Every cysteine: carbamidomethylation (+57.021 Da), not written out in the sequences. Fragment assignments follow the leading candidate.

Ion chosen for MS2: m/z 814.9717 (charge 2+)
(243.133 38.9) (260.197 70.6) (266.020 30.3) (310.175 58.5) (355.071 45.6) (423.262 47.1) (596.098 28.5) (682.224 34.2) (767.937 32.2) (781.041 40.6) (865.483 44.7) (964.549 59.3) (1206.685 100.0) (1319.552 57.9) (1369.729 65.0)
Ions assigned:
y2	260.197
y3	423.262
b9	865.483
b10	964.549
b12	1206.685
b13	1369.729
IE internal	243.133
Ranking:
- RIEAVAGPAVLEYLK (90%)
Modified residues: none; Calculated monoisotopic mass: 1627.9297 Da; Precursor error: -0.5 ppm; Bonds covered: 4 of 14

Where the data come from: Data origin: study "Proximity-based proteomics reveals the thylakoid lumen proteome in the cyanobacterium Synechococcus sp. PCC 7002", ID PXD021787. Species listed for the study: Synechococcus sp. and Picosynechococcus sp. PCC 7002. Proteins were cut into peptides with trypsin. The peptides were measured on Q Exactive HF-X. Where isotope peaks gave a fragment's charge, it was converted to its singly charged m/z.